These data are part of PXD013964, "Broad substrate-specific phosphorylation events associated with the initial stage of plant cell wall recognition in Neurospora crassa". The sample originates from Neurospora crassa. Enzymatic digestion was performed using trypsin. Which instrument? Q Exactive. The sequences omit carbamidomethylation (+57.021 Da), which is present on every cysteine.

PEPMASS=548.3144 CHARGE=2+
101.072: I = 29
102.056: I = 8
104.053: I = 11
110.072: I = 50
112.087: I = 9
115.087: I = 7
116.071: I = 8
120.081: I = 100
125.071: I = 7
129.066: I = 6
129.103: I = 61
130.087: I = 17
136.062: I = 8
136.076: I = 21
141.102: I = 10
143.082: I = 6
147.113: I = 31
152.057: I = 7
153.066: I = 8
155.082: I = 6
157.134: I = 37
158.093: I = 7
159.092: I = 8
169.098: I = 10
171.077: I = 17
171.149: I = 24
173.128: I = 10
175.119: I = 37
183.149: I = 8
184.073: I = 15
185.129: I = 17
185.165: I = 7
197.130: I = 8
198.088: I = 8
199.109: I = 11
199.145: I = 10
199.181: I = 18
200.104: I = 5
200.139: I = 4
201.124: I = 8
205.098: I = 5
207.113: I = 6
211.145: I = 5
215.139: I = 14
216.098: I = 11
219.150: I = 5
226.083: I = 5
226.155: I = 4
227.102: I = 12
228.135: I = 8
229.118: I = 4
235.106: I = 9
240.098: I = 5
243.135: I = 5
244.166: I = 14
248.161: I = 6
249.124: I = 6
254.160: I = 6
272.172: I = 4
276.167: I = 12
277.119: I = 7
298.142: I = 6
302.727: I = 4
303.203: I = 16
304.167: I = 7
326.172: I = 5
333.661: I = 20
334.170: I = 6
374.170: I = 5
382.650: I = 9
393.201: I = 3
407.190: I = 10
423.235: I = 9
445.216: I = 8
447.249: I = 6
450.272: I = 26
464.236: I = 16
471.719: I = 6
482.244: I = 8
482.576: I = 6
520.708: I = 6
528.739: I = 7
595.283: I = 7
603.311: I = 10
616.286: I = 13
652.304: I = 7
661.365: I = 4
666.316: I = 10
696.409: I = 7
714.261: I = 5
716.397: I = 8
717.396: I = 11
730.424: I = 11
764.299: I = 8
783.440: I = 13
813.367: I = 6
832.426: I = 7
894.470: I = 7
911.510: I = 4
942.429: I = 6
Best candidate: LAQSFVFGVK (prob. 99%)
Modified residues: none; Molecular formula: C53H82N12O13; Monoisotopic mass: 1094.6124 Da; Precursor mass error: +1.7 ppm; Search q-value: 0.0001; From protein: UDP-galactopyranose mutase (NCU01824, Q1K582); Location: 495-504; Species: Neurospora crassa
Labelled peaks: 120.081 imm. F | 129.103 y1-H2O | 157.134 a2 | 147.113 y1 | 101.072 imm. Q | 450.272 y4 | 130.087 y1-NH3 | 185.129 b2 | 303.203 y3 | 783.440 y7 | 894.470 y8-NH3 | 304.167 VFG internal | 696.409 y6 | 447.249 y8-H2O++